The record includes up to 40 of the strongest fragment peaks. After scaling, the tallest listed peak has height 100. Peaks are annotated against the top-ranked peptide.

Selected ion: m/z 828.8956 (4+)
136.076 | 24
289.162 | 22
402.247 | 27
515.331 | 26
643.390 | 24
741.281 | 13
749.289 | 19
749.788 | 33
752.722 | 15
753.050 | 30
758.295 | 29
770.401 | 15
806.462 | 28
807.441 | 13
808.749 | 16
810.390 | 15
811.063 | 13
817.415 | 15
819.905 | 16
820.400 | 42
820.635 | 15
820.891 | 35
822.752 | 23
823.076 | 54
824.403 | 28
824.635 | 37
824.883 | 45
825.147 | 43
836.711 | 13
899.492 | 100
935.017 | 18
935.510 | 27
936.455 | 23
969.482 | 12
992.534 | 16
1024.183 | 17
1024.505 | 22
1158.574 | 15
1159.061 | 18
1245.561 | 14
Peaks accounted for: 289.162 = y3 +GGR, 402.247 = y4 +L, 515.331 = y5 +I, 643.390 = y6 +Q, 899.492 = y15++, 935.017 = y16++ +A, 936.455 = y24+++, 969.482 = y25+++ +V, 758.295 = b13++, 749.289 = b13-H2O++, 749.788 = b13-NH3++, 1245.561 = b21-NH3++, 824.635 = precursor-NH3++++, 136.076 = immonium Y, 824.883 = precursor-NH3++++ 13C, 935.510 = y16++ 13C
First choice: ENYVSC(+57.02)HDPNNNAPLRWPDVQYQILGGR
Chance of being right: 90%
Formula: C144H214N44O45S | Error: +0.1 ppm | Bond coverage: 8 of 27 | Neutral mass: 3311.553 Da | Residues whose order the peaks leave open: E1-Y3, S5-N12, P14-Y22, G26-R28

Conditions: The sample: run type: standard. Which fragmentation method? HCD. Sample: chemically synthesised peptides.